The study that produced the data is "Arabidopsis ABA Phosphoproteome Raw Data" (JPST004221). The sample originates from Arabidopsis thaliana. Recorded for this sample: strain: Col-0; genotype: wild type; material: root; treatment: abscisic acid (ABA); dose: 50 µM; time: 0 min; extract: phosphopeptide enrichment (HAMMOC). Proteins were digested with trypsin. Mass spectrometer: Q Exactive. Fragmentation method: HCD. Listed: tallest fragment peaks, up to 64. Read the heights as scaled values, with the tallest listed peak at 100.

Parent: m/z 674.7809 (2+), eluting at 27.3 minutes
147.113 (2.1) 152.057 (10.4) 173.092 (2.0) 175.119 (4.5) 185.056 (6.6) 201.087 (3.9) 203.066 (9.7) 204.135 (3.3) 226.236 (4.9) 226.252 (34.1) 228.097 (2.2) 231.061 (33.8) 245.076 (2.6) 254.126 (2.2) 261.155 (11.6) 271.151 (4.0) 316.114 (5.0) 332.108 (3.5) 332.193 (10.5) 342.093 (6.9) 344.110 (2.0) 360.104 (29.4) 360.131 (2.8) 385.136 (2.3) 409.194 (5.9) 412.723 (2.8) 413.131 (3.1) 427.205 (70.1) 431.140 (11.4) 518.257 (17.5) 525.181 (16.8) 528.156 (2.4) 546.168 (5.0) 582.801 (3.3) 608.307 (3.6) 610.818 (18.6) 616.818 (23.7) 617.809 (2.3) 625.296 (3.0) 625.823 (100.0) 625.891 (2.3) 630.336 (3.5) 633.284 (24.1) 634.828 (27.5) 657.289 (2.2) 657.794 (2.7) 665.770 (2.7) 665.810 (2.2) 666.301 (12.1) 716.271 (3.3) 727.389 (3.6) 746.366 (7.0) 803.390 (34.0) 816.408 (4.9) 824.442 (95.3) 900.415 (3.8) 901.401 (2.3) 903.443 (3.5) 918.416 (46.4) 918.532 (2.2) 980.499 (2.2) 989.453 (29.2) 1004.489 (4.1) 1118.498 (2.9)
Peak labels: y1 +K (147.113), y2 +G (204.135), y3 +G (261.155), y4 +A (332.193), y6 +GE (518.257), y7 +D (633.284), y8 +L (746.366), y9 +G (803.390), y10 +D (918.416), y11 +A (989.453), y12 +E (1118.498), b2 +DD (231.061), b3 +E (360.104), b4 +A (431.140), b5 +D (546.168), b7 +GL (716.271), b3-H2O (342.093), b4-H2O (413.131), b5-H2O (528.156), a2 (203.066), a3 (332.108), p-H2O(2+) (665.770), int. DEA (316.114)
Proposed sequence: DDEADGLDGEAGGK
Confidence: very strong
PTMs: none | Mass error: +3.4 ppm | Matched intensity: 37% | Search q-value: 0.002 | From protein: Nascent polypeptide-associated complex subunit alpha-like protein 1 (At3g12390, Q9LHG9)